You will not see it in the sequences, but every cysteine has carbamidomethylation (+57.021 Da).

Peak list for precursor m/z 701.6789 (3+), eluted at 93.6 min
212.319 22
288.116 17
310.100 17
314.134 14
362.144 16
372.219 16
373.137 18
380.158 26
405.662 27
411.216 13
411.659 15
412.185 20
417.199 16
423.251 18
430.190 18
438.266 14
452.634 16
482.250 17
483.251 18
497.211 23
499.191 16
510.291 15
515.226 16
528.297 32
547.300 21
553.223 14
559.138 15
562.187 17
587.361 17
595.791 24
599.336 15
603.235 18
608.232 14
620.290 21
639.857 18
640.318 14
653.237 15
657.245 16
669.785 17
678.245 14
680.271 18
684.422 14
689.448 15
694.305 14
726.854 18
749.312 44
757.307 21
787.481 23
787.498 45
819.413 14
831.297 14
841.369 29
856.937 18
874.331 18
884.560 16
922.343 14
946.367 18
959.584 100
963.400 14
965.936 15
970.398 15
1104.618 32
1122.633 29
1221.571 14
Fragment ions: 787.498 y7, 959.584 y9 +TA, 1122.633 y10 +Y, 430.190 b5, 749.312 b8 +GDF, 1104.618 y10-H2O, 412.185 b5-H2O, 963.400 b10-H2O, 373.137 int AEGD, 497.211 int MTYT
Assignment: SAAAEGDFMTYTATVVEVLK [90%]
Modifications: none
Monoisotopic mass: 2102.0242 Da
Precursor error: -4.4 ppm
Cleavages seen: 5 of 19
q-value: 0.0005
From protein: Complement component 5 (c5, A0A8C9XJE4)
Location: 1579-1598

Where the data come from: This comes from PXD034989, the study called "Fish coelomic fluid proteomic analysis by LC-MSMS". Digestion of the proteins employed trypsin. Measurements were performed with timsTOF Pro as the instrument.